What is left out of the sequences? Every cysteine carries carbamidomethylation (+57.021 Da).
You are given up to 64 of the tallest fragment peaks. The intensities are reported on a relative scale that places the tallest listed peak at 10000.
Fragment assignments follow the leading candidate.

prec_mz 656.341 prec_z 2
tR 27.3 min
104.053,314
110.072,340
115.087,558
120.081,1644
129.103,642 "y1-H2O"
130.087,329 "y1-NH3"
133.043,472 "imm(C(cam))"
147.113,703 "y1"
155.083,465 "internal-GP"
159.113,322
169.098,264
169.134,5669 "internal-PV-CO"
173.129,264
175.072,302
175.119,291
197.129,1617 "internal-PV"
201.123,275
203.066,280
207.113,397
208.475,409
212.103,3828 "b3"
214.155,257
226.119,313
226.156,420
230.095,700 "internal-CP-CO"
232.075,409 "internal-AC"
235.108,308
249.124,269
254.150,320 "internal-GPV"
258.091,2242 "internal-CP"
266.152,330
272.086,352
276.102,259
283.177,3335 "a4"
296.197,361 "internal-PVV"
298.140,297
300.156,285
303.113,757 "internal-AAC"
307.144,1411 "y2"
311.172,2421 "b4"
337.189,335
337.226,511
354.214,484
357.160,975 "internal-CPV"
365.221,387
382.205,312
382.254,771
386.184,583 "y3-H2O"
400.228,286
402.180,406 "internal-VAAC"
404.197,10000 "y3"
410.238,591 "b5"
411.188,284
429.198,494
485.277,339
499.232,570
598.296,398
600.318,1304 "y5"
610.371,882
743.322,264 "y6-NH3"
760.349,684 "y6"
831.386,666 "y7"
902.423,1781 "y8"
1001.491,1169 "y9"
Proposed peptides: {"GGPVVAACPVPCK": 0.99}
Monoisotopic mass: 1310.6475 Da; Bonds covered: 9 of 12; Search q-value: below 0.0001; Protein: Inositol-3-phosphate synthase 1 (ISYNA1, A0ABI8ANK3); Protein's organism: Felis catus; Measured neutral mass: 1310.667 Da; Order not fixed by the main ion series: G1-P3, P9-V10

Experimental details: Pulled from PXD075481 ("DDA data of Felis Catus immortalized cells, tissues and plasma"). The biological material was derived from Felis catus. Sample details: material: brain tissue; health: healthy. Proteins were proteolysed with trypsin. How were the spectra acquired? On Q Exactive HF, using HCD.